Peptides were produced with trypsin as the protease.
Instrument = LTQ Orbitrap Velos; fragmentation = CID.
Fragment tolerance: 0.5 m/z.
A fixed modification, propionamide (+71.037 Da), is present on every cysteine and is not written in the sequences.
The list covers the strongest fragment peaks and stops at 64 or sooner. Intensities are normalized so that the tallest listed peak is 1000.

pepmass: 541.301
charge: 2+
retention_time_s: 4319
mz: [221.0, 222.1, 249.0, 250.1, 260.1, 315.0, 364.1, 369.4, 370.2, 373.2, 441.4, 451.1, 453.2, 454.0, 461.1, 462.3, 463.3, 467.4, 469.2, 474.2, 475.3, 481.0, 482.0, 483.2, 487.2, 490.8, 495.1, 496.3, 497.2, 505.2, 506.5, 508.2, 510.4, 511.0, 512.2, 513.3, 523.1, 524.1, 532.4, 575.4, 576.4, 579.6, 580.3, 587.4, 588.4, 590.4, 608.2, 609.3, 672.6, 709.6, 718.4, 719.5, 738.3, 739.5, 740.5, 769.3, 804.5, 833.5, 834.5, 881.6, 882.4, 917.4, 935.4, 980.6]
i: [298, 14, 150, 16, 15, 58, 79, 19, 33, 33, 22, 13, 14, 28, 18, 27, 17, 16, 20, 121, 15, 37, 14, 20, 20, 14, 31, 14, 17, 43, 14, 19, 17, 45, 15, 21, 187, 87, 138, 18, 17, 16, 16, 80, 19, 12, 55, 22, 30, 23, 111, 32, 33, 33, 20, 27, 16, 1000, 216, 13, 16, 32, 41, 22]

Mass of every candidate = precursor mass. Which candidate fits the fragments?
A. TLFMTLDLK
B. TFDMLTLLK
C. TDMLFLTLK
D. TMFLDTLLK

TFDMLTLLK, option B. Totals of matched b and y ions: 4 for A, 14 for B, 7 for C and 8 for D.

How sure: 99%
Peaks accounted for: 833.5 y7 | 221.0 a2 | 834.5 y7 M+1 | 249.0 b2 | 532.4 precursor-H2O++ | 474.2 y4 | 718.4 y6 | 587.4 y5 | 364.1 b3 | 608.2 b5 | 935.4 b8 | 373.2 y3 | 917.4 b8-H2O | 719.5 y6 M+1 | 495.1 b4 | 609.3 b5 M+1 | 980.6 y8 | 588.4 y5 M+1 | 475.3 y4 M+1 | 496.3 b4 M+1